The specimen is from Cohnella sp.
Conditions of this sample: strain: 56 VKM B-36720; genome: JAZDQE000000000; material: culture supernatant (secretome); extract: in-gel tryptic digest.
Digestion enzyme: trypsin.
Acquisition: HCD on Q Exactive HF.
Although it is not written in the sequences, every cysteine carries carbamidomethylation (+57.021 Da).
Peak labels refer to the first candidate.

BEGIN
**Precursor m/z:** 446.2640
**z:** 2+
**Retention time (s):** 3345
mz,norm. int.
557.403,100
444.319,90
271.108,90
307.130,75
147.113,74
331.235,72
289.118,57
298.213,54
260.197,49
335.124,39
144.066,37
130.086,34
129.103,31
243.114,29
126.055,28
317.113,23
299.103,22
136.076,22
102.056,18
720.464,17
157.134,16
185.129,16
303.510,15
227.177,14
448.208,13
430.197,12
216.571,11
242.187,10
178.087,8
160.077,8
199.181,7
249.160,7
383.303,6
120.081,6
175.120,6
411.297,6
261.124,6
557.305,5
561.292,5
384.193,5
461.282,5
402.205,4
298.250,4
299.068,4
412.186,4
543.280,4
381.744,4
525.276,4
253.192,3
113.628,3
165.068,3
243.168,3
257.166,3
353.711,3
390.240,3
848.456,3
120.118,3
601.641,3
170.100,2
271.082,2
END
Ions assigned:
mz,ion
147.113,y1
260.197,y2
331.235,y3
444.319,y4
557.403,y5
720.464,y6
335.124,b2
448.208,b3
561.292,b4
129.103,y1-H2O
130.086,y1-NH3
242.187,y2-H2O
243.168,y2-NH3
317.113,b2-H2O
430.197,b3-H2O
543.280,b4-H2O
144.066,a1
307.130,a2
157.134,internal IA-CO
185.129,internal IA
199.181,internal II-CO
227.177,internal II
298.213,internal IIA
390.240,internal YII
411.297,internal IIAI
102.056,E immonium
136.076,Y immonium
Peptide call: [Acetyl]-EYIIAIK
Estimated confidence: 85%
Lower-ranked matches: none
Mods: acetylation on the N-terminus
Calculated mass: 890.5113 Da
Explained intensity: 70%
Bonds covered: 6 of 6
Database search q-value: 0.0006
Source protein: Isocitrate dehydrogenase [NADP] (icd, A0ABT6TD27)
Stretches of unproven order: none